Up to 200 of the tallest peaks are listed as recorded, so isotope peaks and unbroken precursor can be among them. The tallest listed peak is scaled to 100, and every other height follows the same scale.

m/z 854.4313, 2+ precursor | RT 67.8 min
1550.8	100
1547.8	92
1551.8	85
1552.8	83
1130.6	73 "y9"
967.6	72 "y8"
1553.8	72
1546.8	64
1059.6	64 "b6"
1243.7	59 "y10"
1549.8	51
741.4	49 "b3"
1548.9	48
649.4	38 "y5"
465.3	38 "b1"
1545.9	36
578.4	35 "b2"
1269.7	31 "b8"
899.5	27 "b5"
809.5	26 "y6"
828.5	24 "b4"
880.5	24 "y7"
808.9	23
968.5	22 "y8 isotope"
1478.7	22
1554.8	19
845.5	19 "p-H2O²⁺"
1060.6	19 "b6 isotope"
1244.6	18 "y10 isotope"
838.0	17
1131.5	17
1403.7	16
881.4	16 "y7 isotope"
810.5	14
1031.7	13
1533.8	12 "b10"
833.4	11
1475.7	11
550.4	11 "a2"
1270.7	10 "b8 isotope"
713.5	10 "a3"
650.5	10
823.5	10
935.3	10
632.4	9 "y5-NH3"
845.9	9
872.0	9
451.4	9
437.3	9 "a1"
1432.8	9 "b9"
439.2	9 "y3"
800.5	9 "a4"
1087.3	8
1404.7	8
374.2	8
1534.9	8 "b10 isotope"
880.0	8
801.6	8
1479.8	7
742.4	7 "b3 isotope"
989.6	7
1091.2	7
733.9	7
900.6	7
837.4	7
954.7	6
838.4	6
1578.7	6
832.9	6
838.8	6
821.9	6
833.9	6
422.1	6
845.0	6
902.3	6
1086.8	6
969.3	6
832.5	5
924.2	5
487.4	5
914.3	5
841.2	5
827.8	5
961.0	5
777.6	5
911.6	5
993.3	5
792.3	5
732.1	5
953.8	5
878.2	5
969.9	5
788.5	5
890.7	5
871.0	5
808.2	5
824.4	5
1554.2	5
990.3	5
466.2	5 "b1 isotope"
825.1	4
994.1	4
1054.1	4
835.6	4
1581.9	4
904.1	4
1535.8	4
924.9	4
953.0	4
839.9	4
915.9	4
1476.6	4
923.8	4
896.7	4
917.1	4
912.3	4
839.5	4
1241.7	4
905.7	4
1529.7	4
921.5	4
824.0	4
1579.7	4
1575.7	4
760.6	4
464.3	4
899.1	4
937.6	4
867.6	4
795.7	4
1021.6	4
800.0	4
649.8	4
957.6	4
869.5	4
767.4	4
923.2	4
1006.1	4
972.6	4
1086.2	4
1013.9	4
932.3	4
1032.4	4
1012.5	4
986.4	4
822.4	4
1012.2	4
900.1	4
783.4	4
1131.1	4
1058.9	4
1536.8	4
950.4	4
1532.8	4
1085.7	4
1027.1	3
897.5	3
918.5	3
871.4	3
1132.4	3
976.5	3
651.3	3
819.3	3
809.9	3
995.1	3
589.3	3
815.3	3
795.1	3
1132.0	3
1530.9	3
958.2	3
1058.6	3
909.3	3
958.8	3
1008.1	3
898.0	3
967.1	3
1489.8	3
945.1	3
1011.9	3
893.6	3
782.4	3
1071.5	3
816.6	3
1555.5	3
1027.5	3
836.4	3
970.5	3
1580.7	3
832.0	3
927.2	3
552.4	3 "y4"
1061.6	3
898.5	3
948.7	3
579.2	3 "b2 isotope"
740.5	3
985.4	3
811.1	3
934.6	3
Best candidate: [TMTpro]-C[Carbamidomethyl]LYSAC[Carbamidomethyl]PIYTR
How sure: confident, 99%
Mods: a TMTpro tag on the N-terminus, carbamidomethylation on C1 and carbamidomethylation on C6; Molecular formula: C69[13C]7H119N17[15N]2O21S2; Calculated mass: 1706.8445 Da; Mass error: +2.1 ppm; Share of listed intensity explained: 34%; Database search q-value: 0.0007; Observed mass: 1706.848 Da; Residues the ladder does not order: none

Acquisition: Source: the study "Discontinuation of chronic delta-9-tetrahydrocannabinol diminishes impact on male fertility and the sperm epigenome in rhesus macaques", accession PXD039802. organism=Macaca mulatta. Conditions of this sample: run type: fraction series; material: seminal fluid; mixed conditions: pre-THC, moderate THC, heavy THC and post-discontinuation samples plus pooled reference. Cleaved with trypsin. The mass spectrometer used for acquisition was Orbitrap Fusion. MS2 resolution: low (0.5 m/z tolerance).